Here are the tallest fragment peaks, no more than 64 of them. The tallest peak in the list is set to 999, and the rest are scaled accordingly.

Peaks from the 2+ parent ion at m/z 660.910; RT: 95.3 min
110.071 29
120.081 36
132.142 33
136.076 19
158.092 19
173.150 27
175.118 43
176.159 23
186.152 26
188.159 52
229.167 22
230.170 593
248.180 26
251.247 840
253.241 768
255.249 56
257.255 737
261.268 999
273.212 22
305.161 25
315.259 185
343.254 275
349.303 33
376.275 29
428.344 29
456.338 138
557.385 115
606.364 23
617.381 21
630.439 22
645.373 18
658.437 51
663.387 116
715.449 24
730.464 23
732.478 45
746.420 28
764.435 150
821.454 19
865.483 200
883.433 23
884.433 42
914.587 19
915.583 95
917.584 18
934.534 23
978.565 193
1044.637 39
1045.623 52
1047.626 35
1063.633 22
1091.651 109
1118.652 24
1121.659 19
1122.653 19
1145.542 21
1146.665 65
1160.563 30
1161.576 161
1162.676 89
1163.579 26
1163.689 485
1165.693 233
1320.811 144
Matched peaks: 230.170 tag ion; 315.259 a1; 343.254 b1; 428.344 a2; 456.338 b2; 557.385 b3; 606.364 y3; 630.439 a4; 645.373 y4-H2O; 658.437 b4; 663.387 y4; 715.449 b5; 746.420 y5-H2O; 764.435 y5; 865.483 y6; 978.565 y7; 1320.811 prec
Assignment: [TMT6plex]-LLTTGK[TMT6plex]ET [99%]
Mods: a TMT 6/10/11-plex tag on the N-terminus and a TMT 6/10/11-plex tag on K6
Calculated mass: 1319.8066 Da
Explained intensity: 29%
Protein match: Vacuolar protein sorting-associated protein VTA1 (MGAL_10B087172, A0A8B6E371)
Residues the ladder does not order: K6-T8

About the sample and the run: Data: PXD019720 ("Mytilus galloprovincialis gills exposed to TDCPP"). The sample under study is from Mytilus galloprovincialis. Proteolytic enzyme: trypsin. Acquired on LTQ Orbitrap Elite.